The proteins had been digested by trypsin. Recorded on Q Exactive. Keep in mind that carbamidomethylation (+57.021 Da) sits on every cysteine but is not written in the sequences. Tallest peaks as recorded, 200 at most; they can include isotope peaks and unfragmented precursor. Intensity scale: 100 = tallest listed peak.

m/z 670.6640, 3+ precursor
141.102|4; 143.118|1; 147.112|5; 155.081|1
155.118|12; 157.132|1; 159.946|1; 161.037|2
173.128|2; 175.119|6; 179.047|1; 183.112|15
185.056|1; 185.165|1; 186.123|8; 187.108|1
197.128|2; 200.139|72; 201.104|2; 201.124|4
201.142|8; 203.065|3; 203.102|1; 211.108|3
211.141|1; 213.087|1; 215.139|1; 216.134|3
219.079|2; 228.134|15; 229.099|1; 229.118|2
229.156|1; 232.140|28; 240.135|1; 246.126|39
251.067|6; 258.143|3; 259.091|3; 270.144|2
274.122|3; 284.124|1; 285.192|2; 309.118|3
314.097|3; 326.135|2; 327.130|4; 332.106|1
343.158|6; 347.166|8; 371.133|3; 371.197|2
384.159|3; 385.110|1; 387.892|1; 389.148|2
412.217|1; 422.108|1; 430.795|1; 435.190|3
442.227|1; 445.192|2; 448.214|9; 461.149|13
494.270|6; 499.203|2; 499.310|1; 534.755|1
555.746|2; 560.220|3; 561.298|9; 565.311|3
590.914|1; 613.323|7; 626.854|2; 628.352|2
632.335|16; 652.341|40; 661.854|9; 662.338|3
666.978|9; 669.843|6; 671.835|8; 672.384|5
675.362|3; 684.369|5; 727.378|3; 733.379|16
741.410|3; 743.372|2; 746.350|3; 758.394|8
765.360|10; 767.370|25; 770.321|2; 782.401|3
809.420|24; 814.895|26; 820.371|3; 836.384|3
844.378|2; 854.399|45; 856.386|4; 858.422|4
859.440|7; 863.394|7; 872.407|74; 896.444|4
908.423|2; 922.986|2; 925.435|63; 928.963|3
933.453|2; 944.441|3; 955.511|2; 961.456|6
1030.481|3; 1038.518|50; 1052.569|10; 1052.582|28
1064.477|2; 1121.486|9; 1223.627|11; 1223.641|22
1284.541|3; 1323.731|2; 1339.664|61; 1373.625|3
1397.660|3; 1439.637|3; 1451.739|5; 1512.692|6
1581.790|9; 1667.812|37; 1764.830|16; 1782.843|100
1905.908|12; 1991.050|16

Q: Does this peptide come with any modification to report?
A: Yes, it has deamidation on N13.

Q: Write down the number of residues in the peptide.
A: Peptide length = 19 residues.

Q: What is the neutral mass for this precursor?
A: Applying (m/z − 1.00728) × 3 yields 2008.970 Da.

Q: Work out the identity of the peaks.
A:
175.119,y1+
185.056,internal DS-H2O
186.123,internal GK
200.139,a2+
201.124,internal ID-CO
201.142,a2+ isotope
203.065,internal DS
211.108,b2-NH3+
228.134,b2+
229.118,internal ID
259.091,internal EE
285.192,internal VGK
314.097,internal DSE-H2O
326.135,b3-NH3+
332.106,internal DSE
343.158,b3+
445.192,internal IDSE
461.149,internal DSEE
494.270,y4+
534.755,b10-NH3++
565.311,y5+
652.341,y6+
661.854,y13++
767.370,y7+
770.321,b7-NH3+
836.384,y8-H2O+
844.378,b8+
854.399,y8+
908.423,y9-NH3+
925.435,y9+
1038.518,y10+
1223.641,y12+
1451.739,y14+
1667.812,y16+
1764.830,y17-H2O+
1782.843,y17+

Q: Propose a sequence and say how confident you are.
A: {"NIDSEEVGKIASN[Deamidated]SATAFR": "confident"}

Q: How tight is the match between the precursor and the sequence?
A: The expected m/z is 670.6640, making the error 0.0 ppm.